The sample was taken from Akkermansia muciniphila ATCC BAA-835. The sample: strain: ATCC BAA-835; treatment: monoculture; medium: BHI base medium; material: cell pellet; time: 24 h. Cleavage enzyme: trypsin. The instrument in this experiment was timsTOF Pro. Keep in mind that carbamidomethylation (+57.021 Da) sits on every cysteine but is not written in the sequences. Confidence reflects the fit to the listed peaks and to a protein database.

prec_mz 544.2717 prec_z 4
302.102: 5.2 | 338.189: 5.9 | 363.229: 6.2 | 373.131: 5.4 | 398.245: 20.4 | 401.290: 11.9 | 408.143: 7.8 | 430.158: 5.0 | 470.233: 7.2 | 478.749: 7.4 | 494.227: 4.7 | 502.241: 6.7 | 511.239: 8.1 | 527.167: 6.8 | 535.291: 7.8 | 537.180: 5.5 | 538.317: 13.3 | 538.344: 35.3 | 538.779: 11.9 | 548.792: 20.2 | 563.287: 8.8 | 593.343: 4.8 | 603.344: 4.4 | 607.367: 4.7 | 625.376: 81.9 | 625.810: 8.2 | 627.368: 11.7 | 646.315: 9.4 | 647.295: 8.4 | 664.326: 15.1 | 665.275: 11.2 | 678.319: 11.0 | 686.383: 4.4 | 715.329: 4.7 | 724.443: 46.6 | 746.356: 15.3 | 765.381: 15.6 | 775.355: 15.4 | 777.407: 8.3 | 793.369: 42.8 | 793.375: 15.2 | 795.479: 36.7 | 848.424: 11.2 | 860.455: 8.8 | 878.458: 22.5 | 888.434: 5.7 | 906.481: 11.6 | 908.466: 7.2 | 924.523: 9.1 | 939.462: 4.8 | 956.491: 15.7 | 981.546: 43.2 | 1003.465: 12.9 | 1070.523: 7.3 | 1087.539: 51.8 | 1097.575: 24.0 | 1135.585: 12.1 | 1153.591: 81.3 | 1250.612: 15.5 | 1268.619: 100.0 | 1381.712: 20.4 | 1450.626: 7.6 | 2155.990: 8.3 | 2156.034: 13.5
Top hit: KKYDEELDGN[Deamidated]GEAVSHLLR
Confidence: 99%
Chemical formula: C93H148N26O34
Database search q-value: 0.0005
Source protein: DUF488 domain-containing protein (Amuc_0089, B2ULP0)
Position in protein: 66-84
Taxon: Akkermansia muciniphila
Fragment ions:
398.245: y7^2
401.290: y3
502.241: b8-H2O^2
511.239: b8^2
535.291: b4
537.180: internal YDEE
538.344: y4
548.792: y10^2
607.367: y5-H2O
625.376: y5
625.810: y12-H2O^2
646.315: b5-H2O
647.295: b5-NH3
664.326: b5
724.443: y6
765.381: a6
775.355: b14^2
793.375: b6
795.479: y7
888.434: b7-H2O
924.523: y8
981.546: y9
1003.465: b8-H2O
1087.539: parent^2
1135.585: y11-H2O
1153.591: y11
1250.612: y12-H2O
1268.619: y12
1381.712: y13
1450.626: b13